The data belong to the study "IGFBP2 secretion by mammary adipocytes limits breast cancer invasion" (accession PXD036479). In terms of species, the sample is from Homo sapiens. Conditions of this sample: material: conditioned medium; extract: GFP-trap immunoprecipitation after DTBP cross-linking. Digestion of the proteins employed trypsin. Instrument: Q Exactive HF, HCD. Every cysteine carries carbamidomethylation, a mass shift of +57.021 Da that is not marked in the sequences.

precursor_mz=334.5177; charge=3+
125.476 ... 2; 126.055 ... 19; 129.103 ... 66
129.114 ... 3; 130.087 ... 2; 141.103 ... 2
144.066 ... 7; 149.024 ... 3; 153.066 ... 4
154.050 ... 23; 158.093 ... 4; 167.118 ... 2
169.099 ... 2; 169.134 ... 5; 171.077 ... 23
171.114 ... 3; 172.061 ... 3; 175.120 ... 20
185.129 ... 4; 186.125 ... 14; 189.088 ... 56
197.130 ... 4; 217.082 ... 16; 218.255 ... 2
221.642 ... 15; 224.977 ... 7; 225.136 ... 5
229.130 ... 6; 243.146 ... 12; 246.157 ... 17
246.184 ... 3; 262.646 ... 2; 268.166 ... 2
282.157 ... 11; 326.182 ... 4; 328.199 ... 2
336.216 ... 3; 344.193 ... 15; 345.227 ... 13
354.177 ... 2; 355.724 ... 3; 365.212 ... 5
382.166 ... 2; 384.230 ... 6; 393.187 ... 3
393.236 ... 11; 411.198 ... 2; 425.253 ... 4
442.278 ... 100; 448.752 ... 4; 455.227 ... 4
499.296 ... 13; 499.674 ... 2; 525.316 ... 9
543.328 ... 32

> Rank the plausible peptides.
* SEGGKTPVAR | 99%

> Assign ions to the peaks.
129.114 Imm-R, 158.093 y1-NH3, 169.134 internal PV-CO, 171.114 internal VA, 175.120 y1, 186.125 internal GK, 189.088 a2, 197.130 internal PV, 217.082 b2, 221.642 y4++, 229.130 y2-NH3, 243.146 internal GGK, 246.157 y2, 268.166 internal PVA, 328.199 y3-NH3, 336.216 y6++, 344.193 internal GGKT, 345.227 y3, 355.724 y7-H2O++, 384.230 y8-H2O++, 393.236 y8++, 425.253 y4-NH3, 442.278 y4, 448.752 y9-H2O++, 525.316 y5-H2O, 543.328 y5

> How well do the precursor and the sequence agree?
Theoretical m/z 334.5173; mass error +1.1 ppm.